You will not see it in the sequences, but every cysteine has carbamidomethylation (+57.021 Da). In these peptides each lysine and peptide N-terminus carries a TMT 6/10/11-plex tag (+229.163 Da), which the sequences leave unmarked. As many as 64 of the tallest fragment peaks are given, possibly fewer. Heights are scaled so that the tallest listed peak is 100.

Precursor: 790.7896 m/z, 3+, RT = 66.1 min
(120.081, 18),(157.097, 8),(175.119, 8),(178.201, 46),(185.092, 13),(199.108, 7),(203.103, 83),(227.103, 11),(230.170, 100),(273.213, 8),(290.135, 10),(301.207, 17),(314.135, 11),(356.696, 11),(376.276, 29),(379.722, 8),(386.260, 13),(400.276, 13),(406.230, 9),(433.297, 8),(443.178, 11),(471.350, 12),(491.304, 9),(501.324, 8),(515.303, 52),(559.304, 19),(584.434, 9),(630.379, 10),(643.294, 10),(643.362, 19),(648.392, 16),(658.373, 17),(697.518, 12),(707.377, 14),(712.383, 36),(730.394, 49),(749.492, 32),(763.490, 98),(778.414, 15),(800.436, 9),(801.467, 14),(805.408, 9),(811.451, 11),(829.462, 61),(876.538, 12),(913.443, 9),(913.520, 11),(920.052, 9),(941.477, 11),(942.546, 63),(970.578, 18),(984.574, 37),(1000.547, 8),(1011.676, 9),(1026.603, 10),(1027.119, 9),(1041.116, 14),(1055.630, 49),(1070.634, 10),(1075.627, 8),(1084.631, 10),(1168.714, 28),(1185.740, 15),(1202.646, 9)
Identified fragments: 203.103: y(2), 290.135: y(3), 1202.646: y(9), 658.373: y(10)++, 301.207: b(1), 400.276: b(2), 515.303: b(3), 643.362: b(4), 730.394: b(5), 829.462: b(6), 942.546: b(7), 1055.630: b(8), 1168.714: b(9), 763.490: b(10)++, 876.538: b(12)++, 920.052: b(13)++, 984.574: b(14)++, 1041.116: b(15)++, 1084.631: b(16)++, 185.092: y(2)-H2O, 712.383: b(5)-H2O, 811.451: b(6)-H2O, 1075.627: b(16)-H2O++, 273.213: a(1), 801.467: a(6), 199.108: int(PE-CO), 227.103: int(PE), 314.135: int(PES), 443.178: int(PESE), 471.350: int(LK), 584.434: int(LLK), 643.294: int(PESELS), 697.518: int(LLLK), 230.170: cleaved tag
Likeliest peptide: AVDQSVLLLKPESELSPS, 99%
PTMs: only the fixed ones | Calculated mass: 2369.3459 Da | Error: +0.4 ppm | Explained intensity: 69% | Bonds covered: 15 of 17 | Taxon: Mus musculus | Precursor neutral mass: 2369.347 Da | Order not shown by the fragments: P11-E12, P17-S18

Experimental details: Origin (species): Mus musculus. Proteins were proteolysed with trypsin. The measurements used Orbitrap Fusion Lumos as the mass spectrometer and HCD for fragmentation.